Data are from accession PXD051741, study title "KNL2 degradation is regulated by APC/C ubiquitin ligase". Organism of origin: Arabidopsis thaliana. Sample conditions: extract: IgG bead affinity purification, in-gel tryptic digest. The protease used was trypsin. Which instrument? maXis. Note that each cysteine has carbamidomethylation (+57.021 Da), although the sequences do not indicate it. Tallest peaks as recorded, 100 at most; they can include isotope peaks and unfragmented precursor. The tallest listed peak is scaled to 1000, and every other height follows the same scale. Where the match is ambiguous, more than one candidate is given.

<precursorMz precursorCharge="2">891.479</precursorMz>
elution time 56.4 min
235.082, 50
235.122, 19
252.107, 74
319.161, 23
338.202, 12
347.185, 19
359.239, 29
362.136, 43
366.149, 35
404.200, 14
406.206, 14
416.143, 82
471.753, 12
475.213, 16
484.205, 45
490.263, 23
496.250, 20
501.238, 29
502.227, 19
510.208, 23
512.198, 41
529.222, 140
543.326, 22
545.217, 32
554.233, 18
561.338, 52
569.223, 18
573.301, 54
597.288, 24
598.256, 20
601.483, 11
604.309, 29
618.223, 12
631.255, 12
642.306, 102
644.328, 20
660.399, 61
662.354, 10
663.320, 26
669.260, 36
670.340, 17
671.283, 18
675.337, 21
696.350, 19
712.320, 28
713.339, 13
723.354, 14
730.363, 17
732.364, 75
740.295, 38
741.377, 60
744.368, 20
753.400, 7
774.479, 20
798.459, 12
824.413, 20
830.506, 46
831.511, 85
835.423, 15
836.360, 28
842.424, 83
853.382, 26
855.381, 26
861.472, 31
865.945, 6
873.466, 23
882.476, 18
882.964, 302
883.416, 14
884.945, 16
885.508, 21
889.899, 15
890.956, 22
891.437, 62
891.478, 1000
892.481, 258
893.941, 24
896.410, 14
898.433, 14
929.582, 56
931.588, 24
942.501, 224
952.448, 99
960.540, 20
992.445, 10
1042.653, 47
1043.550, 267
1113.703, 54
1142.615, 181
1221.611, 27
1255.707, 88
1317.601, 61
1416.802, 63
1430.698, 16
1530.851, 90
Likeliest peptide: NHNSTDALVGLVTTLAR
Confidence in the match: 99%
PTMs: none; Calculated monoisotopic mass: 1780.9432 Da; Matched intensity: 44%; Backbone bonds with an ion: 10 of 16; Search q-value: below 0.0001
Ion assignments: 359.239 y3, 561.338 y5, 660.399 y6, 830.506 y8, 929.582 y9, 1042.653 y10, 1113.703 y11, 1416.802 y14, 1530.851 y15, 252.107 b2, 366.149 b3, 554.233 b5, 669.260 b6, 740.295 b7, 853.382 b8, 952.448 b9, 1221.611 b12, 543.326 y5-18, 235.082 b2-17, 836.360 b8-17, 992.445 b10-17, 882.476 prec-18^2+, 882.964 prec-17^2+, 891.478 prec^2+